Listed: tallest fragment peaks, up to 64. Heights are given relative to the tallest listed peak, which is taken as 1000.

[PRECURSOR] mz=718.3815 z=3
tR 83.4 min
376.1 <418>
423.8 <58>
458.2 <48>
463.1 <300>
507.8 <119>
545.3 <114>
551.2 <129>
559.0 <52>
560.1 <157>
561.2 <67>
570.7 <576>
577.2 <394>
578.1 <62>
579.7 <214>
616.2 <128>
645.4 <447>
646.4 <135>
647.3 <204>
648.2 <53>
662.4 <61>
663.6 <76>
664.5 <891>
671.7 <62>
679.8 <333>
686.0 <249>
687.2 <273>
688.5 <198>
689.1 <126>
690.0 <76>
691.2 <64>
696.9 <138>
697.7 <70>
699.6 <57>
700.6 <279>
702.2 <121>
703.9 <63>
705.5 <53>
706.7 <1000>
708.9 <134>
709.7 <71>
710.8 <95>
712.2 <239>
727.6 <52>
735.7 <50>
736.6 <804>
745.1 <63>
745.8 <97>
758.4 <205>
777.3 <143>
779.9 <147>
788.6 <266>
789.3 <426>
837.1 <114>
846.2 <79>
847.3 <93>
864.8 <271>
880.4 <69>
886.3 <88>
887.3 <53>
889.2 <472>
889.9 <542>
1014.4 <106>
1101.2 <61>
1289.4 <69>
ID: [TMT6plex]-SDIAAAQQSGMSLSNSK[TMT6plex] (99%)
Mods: a TMT 6/10/11-plex tag on the N-terminus and a TMT 6/10/11-plex tag on K17 | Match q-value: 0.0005 | Order not shown by the fragments: S1-I3
Explained peaks: 376.1 -> y1, 463.1 -> y2, 507.8 -> b8^2+, 545.3 -> b3, 551.2 -> b9^2+, 560.1 -> y3-NH3, 561.2 -> y3-NH3 13C, 570.7 -> y9^2+ or b10-H2O^2+, 577.2 -> y3, 578.1 -> y3 13C, 579.7 -> b10^2+, 616.2 -> b4, 645.4 -> b11^2+, 647.3 -> y4-NH3, 648.2 -> y4-NH3 13C, 664.5 -> y4, 679.8 -> b12-H2O^2+, 687.2 -> b5, 689.1 -> b12^2+ or y11-H2O^2+, 712.2 -> prec-H2O^3+, 736.6 -> b13-H2O^2+, 745.8 -> b13^2+, 758.4 -> b6, 777.3 -> y5, 779.9 -> b14-H2O^2+, 789.3 -> b14^2+, 847.3 -> y6-NH3, 880.4 -> b16-H2O^2+, 886.3 -> b7, 887.3 -> b7 13C, 889.9 -> b16^2+, 1014.4 -> b8, 1289.4 -> b11

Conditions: The study covers Homo sapiens and Mus musculus. Sample details: material: hippocampus; tmt channels: Ubqln2 knockout and wild type littermates mixed; method: TMT10-plex SPS-MS3, Orbitrap Fusion; fraction: 6. Proteins were subjected to digestion with trypsin. The technique used to fragment the peptides was CID. Fragments were measured at unit resolution, so match them within 0.5 m/z.